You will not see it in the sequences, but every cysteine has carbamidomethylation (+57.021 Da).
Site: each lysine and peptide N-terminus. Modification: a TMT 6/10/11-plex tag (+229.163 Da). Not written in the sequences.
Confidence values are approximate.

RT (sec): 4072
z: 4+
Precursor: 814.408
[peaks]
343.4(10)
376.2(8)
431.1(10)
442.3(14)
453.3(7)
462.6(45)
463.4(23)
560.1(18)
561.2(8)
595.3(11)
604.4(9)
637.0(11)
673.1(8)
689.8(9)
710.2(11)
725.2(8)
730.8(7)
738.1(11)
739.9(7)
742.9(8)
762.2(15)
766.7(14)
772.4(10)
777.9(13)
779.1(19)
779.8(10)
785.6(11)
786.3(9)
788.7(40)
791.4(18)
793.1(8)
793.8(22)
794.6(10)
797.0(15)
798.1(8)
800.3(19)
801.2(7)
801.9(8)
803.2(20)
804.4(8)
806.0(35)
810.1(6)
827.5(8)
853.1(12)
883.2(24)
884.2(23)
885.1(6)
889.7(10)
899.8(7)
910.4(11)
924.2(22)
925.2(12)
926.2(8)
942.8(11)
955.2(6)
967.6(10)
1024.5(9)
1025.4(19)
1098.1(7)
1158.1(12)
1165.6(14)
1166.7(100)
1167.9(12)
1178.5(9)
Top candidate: LPPSTQAPSVNGVCTDTDSSQPLLEQQR
Est. probability: 0.90
Molecular formula: C133[13C]4H225N38[15N]O50S | Monoisotopic mass: 3253.6088 Da | Share of listed intensity explained: 25% | Bonds covered: 12 of 27 | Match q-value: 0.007 | Order taken from the database: L1-T5, P8-V10, G12-V13, C14-S19, S20-Q21, Q26-R28
Identified fragments: 431.1 -> y3, 442.3 -> y7(2+), 462.6 -> b7(2+), 560.1 -> y4, 561.2 -> y4 iso1, 673.1 -> y5, 725.2 -> b5, 786.3 -> y6, 853.1 -> b6, 883.2 -> y7, 889.7 -> y15(2+), 924.2 -> b7, 925.2 -> b7 iso1, 967.6 -> y17(2+), 1024.5 -> y18(2+), 1098.1 -> y9

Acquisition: The sample originates from Mus musculus. Protease for the digest: trypsin. Spectra were acquired by CID fragmentation. Fragment tolerance: 0.5 m/z.